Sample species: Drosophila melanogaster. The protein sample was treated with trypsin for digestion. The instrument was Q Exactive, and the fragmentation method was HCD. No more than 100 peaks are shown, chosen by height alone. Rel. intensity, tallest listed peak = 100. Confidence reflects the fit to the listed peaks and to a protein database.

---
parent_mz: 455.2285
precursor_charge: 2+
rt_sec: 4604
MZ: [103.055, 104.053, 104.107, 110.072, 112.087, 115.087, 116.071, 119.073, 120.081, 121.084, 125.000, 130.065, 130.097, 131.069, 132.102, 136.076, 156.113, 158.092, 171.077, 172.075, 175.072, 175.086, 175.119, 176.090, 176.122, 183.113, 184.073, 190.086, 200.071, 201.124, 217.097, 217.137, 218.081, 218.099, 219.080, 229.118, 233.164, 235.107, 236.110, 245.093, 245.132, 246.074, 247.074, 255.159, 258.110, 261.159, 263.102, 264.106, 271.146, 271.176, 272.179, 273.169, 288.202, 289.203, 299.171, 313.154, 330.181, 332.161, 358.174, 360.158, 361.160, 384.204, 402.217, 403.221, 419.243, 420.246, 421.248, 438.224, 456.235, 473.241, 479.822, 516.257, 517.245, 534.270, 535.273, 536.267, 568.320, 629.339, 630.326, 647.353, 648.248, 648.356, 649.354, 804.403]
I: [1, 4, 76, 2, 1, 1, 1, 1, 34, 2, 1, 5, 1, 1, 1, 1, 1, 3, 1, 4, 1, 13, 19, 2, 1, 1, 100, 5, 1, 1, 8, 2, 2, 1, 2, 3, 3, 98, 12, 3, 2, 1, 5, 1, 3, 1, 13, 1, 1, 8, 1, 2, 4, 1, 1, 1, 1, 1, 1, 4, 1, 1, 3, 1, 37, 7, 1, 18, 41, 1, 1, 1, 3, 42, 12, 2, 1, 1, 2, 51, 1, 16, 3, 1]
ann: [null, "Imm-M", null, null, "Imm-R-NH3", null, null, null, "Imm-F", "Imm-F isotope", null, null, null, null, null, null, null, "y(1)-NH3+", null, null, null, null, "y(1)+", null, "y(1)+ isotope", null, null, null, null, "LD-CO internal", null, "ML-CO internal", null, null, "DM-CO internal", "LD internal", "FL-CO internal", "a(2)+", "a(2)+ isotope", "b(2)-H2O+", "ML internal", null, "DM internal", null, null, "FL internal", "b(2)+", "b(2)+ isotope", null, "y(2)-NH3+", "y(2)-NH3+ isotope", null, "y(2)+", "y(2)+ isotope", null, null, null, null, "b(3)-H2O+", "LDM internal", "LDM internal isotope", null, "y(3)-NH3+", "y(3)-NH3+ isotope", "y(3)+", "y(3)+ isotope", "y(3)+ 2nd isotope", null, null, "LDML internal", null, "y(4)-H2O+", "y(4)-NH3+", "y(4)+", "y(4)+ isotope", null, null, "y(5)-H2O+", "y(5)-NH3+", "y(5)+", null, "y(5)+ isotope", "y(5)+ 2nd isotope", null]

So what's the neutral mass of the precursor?
In daltons, 908.442, from (m/z − 1.00728) × 2.

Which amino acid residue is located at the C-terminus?
Arginine (R).

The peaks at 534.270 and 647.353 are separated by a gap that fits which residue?
It works out to 113.083, which fits leucine or isoleucine (L/I) (residue mass 113.084).

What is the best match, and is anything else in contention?
DFLDMLR (confidence 99%)